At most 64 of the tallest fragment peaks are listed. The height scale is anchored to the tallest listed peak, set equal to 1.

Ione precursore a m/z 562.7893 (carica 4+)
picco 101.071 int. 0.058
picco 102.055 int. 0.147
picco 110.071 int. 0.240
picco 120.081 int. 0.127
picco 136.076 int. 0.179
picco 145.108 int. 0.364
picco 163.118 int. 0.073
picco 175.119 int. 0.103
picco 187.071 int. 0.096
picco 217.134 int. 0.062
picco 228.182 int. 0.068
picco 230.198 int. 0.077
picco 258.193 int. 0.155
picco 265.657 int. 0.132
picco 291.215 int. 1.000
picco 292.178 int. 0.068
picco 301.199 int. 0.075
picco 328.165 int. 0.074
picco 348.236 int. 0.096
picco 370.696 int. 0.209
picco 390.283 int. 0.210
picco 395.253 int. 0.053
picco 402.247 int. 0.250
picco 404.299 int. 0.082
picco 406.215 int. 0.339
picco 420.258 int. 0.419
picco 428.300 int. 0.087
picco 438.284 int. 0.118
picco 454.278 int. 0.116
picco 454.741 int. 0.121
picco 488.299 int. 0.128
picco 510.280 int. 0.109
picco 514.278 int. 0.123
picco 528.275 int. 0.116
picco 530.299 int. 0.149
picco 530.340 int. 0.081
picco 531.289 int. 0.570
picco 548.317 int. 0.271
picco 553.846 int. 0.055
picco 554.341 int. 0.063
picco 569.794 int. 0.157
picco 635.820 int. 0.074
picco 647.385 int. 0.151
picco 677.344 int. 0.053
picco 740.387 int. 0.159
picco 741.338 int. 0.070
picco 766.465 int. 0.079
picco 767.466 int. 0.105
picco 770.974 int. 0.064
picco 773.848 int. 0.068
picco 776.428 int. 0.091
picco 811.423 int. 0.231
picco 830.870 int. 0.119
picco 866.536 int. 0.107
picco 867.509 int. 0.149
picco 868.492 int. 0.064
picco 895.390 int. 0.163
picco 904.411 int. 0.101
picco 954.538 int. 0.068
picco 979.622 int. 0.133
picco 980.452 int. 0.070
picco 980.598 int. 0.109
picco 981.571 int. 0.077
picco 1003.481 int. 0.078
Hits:
1. [iTRAQ4plex]-FPVHDAPFTNTTEVQEK[iTRAQ4plex] - very high, 99%
Formula: C96[13C]6H154N24[15N]2O31 | Calculated mass: 2247.1415 Da | Precursor mass error: -6.0 ppm | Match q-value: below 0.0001 | Residues the ladder does not order: P2-V3, H4-D5, T9-N10
Peak assignments: imm Q 101.071; imm E 102.055; imm H 110.071; imm F 120.081; whole tag 145.108; internal DA 187.071; y3-H2O(2+) 265.657; y1 291.215; b1 292.178; b5(2+) 370.696; y2-H2O 402.247; b6(2+) 406.215; y2 420.258; b7(2+) 454.741; b3 488.299; b8(2+) 528.275; y3-NH3 531.289; y3 548.317; b9-H2O(2+) 569.794; b10(2+) 635.820; y4 647.385; b11-H2O(2+) 677.344; b5 740.387; y5 776.428; b6 811.423

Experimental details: Taxon: Mus musculus. Conditions of this sample: material: sperm; itraq mix: Cmtm4 knockout and wild type. The protein sample was treated with trypsin for digestion. Tandem mass spectra were obtained on Q Exactive.